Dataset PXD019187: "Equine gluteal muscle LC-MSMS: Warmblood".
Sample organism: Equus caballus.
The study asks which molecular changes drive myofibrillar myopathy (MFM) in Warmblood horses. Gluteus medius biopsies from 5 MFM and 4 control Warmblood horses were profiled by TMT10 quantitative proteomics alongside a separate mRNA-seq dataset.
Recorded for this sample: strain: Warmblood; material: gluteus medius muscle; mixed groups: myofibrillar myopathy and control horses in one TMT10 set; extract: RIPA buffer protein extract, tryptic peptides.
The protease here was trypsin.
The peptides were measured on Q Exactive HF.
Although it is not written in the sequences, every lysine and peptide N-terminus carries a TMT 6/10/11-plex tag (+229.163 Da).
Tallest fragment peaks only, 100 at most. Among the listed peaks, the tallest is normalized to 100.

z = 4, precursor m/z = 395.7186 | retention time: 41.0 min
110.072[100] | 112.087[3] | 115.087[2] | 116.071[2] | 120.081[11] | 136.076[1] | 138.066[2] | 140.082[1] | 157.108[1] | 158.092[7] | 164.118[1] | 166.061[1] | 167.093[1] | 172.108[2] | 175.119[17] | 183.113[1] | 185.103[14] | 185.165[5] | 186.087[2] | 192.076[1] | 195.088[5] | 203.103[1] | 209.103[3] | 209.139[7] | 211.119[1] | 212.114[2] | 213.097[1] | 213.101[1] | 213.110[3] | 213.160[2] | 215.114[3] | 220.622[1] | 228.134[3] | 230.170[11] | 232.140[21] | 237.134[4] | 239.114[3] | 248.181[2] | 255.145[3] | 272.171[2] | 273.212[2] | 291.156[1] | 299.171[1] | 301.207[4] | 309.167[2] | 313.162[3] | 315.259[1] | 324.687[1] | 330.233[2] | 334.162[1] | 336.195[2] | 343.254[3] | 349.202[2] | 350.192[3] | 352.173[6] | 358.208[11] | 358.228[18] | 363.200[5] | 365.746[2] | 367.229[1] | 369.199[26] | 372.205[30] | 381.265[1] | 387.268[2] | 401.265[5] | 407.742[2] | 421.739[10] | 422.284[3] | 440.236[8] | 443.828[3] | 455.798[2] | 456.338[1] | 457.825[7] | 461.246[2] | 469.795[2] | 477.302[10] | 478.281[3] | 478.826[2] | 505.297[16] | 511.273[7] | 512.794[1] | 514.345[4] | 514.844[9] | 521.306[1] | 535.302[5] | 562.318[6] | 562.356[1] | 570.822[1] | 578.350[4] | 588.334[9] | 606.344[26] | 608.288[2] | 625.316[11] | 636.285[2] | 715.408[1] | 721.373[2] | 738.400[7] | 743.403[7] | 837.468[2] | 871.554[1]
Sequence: AGFTHVLNAAHGR, very strong
Modified residues: only the fixed ones; Monoisotopic mass: 1578.8582 Da; Intensity explained: 79%; Bond coverage: 12 of 12; Measured neutral mass: 1578.845 Da
Fragment annotation:
mz,ion
110.072,H immonium
372.205,b5++
369.199,y3+
606.344,b4+
232.140,y2+
358.228,b2+
175.119,y1+
505.297,b3+
185.103,y3++
625.316,y6+
120.081,F immonium
230.170,cleaved tag
477.302,a3+
421.739,b6++
588.334,b4-H2O+
440.236,y4+
738.400,y7+
158.092,y1-NH3+
511.273,y5+
209.139,int(HV-CO)
743.403,b5+
352.173,y3-NH3+
535.302,b8++
363.200,b5-H2O++
185.165,int(VL-CO)
195.088,int(HG)
578.350,a4+
301.207,b1+
237.134,int(HV)
112.087,R-NH3 immonium
228.134,int(LN)
239.114,int(TH)
209.103,int(AH)
215.114,y2-NH3+
313.162,y6++
478.281,b7++
213.160,int(VL)
837.468,y8+
608.288,y6-NH3+
273.212,a1+
330.233,a2+
186.087,int(NA)
721.373,y7-NH3+
211.119,int(TH-CO)
715.408,a5+
570.822,b9++
157.108,y1-H2O+
220.622,y4++
299.171,int(LNA)
167.093,int(HG-CO)